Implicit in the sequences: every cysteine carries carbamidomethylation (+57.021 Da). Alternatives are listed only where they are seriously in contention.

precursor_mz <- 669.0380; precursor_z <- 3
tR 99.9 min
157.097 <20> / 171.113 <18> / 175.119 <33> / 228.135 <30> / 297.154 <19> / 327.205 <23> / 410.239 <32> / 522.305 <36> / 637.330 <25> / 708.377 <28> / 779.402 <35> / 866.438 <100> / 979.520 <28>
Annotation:
175.119 → y1+ +R
522.305 → y4+ +LAY
637.330 → y5+ +D
708.377 → y6+ +A
779.402 → y7+ +A
866.438 → y8+ +S
979.520 → y9+ +L
157.097 → b2+ +VG
228.135 → b3+ +A
327.205 → b4+ +V
171.113 → internal AV
Rank 1: VGAVSIPTSTLLSAADLAYR - 0.95; else IGAVSIPSSTLLSAADLAYR - 0.05
Another sequence also explains some of the peaks.
Modifications: none
Chemical formula: C89H149N23O29
Error: +1.5 ppm
Bonds covered: 10 of 19
Precursor neutral mass: 2004.092 Da
Residues whose order the peaks leave open: V1-G2, S5-L11, L17-Y19

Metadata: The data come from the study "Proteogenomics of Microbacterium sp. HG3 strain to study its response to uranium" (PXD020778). organism=Microbacterium sp. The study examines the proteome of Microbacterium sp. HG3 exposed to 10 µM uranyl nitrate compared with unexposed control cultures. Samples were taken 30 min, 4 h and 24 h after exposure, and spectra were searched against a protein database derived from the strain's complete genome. Sample conditions: strain: HG3. Digestion: trypsin. The instrument in this experiment was Q Exactive HF.